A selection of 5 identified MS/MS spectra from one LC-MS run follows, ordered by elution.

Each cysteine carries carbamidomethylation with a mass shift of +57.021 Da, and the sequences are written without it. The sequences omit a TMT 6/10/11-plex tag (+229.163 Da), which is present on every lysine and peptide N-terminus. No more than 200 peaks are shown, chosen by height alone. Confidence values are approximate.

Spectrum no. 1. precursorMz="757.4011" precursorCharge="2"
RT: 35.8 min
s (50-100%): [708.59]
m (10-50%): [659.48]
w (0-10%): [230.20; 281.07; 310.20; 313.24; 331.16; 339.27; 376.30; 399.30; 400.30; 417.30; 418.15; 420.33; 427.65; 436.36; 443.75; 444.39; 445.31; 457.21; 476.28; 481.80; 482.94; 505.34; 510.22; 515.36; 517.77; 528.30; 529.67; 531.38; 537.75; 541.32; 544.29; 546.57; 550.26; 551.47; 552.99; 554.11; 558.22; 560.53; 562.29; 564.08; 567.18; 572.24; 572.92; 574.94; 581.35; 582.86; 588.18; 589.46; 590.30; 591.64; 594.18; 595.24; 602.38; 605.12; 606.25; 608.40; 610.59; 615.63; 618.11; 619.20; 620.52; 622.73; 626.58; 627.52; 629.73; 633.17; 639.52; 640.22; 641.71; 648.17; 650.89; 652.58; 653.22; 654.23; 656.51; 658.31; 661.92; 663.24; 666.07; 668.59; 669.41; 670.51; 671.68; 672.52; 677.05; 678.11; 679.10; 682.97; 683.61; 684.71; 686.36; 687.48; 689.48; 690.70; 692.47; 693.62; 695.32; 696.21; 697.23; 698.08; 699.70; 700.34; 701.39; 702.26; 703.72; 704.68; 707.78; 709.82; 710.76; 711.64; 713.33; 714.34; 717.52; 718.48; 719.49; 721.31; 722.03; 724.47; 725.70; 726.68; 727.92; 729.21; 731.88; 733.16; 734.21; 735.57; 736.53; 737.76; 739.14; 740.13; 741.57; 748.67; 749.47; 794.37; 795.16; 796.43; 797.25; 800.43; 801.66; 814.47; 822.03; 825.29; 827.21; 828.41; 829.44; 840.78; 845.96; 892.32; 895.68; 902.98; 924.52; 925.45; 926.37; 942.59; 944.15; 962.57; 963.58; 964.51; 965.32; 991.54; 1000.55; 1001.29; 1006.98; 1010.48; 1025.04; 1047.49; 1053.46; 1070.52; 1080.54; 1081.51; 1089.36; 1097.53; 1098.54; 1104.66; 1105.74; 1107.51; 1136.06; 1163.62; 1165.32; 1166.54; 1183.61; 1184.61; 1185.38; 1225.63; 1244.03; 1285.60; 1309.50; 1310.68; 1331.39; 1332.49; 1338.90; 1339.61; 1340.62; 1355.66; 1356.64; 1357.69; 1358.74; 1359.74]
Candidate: TLQQQPGDQNR, probability 0.99
Residues whose order the peaks leave open: L2-Q4, P6-D8, Q9-R11
Labelled peaks:
417.30  y3
418.15  y3 13C
686.36  y6
687.48  y6 13C
700.34  b4
701.39  b4 13C
748.67  precursor-H2O^2
828.41  b5
829.44  b5 13C
1097.53  b8
1098.54  b8 13C
1183.61  y10
1184.61  y10 13C

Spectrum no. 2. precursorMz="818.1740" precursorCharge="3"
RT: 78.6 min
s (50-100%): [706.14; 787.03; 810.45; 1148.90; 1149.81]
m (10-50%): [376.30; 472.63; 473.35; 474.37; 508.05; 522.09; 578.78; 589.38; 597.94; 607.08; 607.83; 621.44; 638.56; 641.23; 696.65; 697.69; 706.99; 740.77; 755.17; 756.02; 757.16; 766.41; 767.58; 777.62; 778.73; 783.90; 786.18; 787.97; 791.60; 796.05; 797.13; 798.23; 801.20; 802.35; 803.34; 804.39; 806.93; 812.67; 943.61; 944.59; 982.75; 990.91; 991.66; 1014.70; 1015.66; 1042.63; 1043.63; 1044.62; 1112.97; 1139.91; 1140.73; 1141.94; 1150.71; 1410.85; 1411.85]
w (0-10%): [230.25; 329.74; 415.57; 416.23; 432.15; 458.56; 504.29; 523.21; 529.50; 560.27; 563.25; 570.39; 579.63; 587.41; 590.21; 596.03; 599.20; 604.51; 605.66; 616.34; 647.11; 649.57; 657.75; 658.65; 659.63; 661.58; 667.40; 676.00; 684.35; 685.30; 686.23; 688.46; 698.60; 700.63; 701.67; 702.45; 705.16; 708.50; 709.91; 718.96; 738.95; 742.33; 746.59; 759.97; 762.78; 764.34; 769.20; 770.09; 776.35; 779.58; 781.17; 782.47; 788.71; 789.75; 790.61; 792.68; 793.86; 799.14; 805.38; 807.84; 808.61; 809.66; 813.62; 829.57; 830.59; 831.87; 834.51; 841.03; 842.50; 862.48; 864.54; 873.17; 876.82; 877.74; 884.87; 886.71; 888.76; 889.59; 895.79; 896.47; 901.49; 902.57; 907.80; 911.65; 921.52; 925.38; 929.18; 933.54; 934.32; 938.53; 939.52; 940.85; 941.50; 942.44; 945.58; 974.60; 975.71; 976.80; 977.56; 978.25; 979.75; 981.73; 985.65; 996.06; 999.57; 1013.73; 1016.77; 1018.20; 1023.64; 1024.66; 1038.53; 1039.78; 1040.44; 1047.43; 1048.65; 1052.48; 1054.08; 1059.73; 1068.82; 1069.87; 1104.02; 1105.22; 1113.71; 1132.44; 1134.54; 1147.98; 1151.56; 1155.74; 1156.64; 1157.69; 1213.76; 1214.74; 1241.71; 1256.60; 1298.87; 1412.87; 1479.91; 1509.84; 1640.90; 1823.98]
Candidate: KIENVPTGPNNKPK, probability 0.99
Residues whose order the peaks leave open: P9-N10, N11-K12
Labelled peaks:
376.30  y1
472.63  b4^2 or y4^2
473.35  y2
474.37  y2 13C
522.09  b5^2
587.41  b1
607.08  y7^2
657.75  y8^2
700.63  b2
706.14  y9^2
755.17  b10^2
829.57  b3
943.61  b4
944.59  y4
945.58  y4 13C
990.91  b12^2
1042.63  b5
1155.74  y6
1410.85  y9
1411.85  y9 13C
1509.84  y10

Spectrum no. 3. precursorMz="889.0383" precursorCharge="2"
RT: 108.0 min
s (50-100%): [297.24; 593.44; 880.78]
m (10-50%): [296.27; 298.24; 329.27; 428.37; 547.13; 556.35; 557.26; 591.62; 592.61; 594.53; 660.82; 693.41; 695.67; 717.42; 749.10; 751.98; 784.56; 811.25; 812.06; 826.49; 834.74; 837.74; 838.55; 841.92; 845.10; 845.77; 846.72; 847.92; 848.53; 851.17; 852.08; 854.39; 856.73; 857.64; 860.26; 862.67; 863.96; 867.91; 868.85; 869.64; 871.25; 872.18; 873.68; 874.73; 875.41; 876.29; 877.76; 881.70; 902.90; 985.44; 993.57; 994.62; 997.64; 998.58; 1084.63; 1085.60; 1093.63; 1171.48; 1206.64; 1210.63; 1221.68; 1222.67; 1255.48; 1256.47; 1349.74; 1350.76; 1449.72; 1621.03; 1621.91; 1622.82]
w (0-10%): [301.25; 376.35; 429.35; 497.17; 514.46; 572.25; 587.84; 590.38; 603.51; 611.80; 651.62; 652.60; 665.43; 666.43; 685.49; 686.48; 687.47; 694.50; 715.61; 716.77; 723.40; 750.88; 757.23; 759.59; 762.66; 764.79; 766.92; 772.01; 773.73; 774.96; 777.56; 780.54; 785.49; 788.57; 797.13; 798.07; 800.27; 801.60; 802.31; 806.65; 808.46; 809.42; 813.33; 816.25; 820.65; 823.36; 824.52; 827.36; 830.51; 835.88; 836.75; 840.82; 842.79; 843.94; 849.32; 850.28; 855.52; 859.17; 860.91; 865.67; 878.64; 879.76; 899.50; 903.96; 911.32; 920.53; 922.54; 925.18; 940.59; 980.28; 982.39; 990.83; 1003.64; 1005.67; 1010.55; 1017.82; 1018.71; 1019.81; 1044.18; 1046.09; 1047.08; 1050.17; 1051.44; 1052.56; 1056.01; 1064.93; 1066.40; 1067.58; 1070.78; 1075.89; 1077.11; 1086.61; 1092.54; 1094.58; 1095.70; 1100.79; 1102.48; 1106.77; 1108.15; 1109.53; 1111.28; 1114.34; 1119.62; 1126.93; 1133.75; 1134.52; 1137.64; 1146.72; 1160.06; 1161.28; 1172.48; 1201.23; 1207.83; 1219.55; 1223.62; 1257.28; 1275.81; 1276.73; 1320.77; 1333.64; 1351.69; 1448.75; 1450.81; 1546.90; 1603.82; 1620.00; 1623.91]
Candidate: VVQHSNVVINLIGR, probability 0.99
Residues whose order the peaks leave open: N6-V7, N10-R14
Labelled peaks:
301.25  a1
329.27  b1
428.37  b2
556.35  b3
572.25  y5
665.43  a4
685.49  y6
693.41  b4
780.54  b5
784.56  y7
785.49  y7 13C
993.57  b7
994.62  b7 13C
997.64  y9
1067.58  y10-NH3
1084.63  y10
1092.54  b8
1221.68  y11
1349.74  y12
1448.75  y13

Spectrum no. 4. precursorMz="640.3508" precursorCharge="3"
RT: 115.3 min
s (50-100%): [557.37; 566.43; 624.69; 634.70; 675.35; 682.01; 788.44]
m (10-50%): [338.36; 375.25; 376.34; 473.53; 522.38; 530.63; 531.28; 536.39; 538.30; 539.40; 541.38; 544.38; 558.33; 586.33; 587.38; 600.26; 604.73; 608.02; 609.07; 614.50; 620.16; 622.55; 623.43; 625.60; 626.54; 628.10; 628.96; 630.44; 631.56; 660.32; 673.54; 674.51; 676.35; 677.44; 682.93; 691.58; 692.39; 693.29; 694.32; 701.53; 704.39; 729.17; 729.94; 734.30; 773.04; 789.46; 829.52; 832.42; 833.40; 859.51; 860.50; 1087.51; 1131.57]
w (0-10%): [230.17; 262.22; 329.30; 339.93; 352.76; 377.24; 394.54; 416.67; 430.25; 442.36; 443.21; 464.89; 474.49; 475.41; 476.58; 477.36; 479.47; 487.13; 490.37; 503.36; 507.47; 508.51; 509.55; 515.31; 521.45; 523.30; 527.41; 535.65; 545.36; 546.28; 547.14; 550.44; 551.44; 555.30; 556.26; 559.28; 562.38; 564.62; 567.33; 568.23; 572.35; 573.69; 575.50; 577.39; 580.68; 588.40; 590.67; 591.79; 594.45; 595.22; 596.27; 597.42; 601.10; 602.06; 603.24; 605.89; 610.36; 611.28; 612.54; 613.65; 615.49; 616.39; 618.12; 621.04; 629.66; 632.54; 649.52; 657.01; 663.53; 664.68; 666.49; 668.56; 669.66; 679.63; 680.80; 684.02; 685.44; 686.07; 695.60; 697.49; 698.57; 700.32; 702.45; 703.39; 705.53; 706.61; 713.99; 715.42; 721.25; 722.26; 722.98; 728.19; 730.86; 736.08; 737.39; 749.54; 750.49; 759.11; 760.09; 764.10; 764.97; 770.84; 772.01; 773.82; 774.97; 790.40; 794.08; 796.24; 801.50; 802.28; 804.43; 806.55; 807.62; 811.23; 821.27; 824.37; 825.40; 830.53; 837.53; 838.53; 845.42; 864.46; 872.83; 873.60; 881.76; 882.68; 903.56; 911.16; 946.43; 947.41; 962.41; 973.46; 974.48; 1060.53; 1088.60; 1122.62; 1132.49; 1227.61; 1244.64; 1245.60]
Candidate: VLDFQNNAIHYISR, probability 0.99
Residues whose order the peaks leave open: S13-R14
Labelled peaks:
262.22  y2
329.30  b1
338.36  y5^2
375.25  y3
442.36  b2
531.28  b7^2 or y13^3
538.30  y4
539.40  y4 13C
544.38  y9^2
557.37  b3
558.33  b3 13C
566.43  b8^2
634.70  precursor-H2O^3
675.35  y5
676.35  y5 13C
682.01  y11^2
691.58  b10^2
704.39  b4
705.53  b4 13C
764.10  b11-H2O^2
773.04  b11^2
788.44  y6
789.46  y6 13C
829.52  b12^2
832.42  b5
833.40  b5 13C
859.51  y7
860.50  y7 13C
946.43  b6
973.46  y8
974.48  y8 13C
1060.53  b7
1087.51  y9
1088.60  y9 13C
1131.57  b8
1132.49  b8 13C
1244.64  b9
1245.60  b9 13C

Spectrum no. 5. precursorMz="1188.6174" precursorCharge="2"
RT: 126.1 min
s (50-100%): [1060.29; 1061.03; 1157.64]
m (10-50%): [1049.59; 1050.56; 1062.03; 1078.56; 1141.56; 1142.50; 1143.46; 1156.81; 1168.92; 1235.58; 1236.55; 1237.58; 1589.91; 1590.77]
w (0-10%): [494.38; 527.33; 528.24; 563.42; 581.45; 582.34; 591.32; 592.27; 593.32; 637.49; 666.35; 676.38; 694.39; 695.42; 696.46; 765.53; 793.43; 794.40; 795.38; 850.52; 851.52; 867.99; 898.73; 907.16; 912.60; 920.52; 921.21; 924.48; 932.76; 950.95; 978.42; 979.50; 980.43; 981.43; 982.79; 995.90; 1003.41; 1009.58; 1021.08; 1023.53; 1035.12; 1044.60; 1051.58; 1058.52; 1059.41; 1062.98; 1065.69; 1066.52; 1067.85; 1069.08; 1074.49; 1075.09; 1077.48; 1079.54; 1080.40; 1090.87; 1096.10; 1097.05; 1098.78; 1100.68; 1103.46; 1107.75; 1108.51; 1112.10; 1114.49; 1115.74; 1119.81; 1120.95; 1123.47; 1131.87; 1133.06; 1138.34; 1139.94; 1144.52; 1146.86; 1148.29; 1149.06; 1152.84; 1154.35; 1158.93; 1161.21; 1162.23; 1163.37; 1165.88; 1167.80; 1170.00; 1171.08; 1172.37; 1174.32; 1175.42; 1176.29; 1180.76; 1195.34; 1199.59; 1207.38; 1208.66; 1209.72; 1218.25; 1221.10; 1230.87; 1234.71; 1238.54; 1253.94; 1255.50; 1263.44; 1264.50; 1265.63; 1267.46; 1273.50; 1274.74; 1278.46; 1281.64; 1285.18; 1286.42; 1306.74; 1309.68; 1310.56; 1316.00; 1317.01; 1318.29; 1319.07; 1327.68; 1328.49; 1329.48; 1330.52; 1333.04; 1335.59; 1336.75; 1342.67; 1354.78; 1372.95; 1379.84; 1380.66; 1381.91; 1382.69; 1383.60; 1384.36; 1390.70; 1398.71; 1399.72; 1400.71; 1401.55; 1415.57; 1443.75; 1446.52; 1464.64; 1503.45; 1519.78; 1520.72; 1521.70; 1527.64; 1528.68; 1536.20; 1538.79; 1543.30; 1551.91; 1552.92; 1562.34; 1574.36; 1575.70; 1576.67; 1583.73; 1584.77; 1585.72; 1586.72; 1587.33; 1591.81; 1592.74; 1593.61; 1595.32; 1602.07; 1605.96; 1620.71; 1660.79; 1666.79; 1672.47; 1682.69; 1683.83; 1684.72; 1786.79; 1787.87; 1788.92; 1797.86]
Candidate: TYSLVGQAWPGPLADM[+15.9949]APTR, probability 0.90
Residues whose order the peaks leave open: T1-S3, P10-D15, M16-R20
Labelled peaks:
581.45  b3
591.32  y5
592.27  y5 13C
694.39  b4
793.43  b5
850.52  b6
978.42  b7
1049.59  b8
1141.56  y11
1235.58  b9
1327.68  y12
1380.66  y13-H2O
1583.73  y15

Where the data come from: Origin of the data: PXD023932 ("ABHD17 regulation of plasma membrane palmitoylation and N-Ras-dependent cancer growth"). The sample derives from Homo sapiens. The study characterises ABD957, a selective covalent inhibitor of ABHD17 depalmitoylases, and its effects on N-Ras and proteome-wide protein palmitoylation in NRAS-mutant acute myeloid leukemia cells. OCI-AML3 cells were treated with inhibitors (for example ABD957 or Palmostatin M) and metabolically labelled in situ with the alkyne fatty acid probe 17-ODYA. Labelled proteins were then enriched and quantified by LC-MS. Experimental condition: strain: OCI-AML3; material: cells. Protease for the digest: trypsin. The fragmentation method was CID. Low-resolution MS/MS; allow 0.5 m/z on fragment masses.